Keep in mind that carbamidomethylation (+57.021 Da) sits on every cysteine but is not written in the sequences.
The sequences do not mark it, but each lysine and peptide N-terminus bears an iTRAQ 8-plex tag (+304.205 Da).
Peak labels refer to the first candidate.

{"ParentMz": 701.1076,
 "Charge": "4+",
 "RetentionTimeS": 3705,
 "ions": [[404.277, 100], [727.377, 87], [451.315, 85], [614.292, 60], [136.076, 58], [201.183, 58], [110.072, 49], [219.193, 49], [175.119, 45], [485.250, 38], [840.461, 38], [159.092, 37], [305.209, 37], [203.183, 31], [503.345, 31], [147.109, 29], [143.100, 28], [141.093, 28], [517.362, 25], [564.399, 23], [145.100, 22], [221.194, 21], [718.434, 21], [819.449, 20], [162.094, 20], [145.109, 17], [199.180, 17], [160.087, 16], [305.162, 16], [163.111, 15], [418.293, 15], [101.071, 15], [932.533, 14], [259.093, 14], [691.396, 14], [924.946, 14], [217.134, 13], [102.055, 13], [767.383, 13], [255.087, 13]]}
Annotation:
m/z 175.119: y1
m/z 485.250: y3
m/z 614.292: y4
m/z 727.377: y5
m/z 840.461: y6
m/z 404.277: b1
m/z 503.345: b2
m/z 718.434: b4
m/z 767.383: b11^2
m/z 924.946: b14^2
m/z 305.162: y2-NH3
m/z 101.071: immonium Q
m/z 102.055: immonium E
m/z 110.072: immonium H
m/z 136.076: immonium Y
Call: VVTNYNSAHDQNSNLLIEYFR
Conf.: 99%
Runners-up: none
Elemental formula: C117[13C]7H189N34[15N]O39 | Theoretical neutral mass: 2800.4087 Da | Mass error: -2.6 ppm | Intensity explained: 48% | Protein: Protein-glutamine gamma-glutamyltransferase 2 (TGM2, P21980) | Observed mass: 2800.401 Da

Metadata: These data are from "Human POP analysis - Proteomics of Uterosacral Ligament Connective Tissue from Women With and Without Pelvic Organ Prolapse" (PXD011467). The sample is from Homo sapiens. Recorded for this sample: material: uterosacral ligament connective tissue. Cleavage enzyme: trypsin. Recorded on Q Exactive.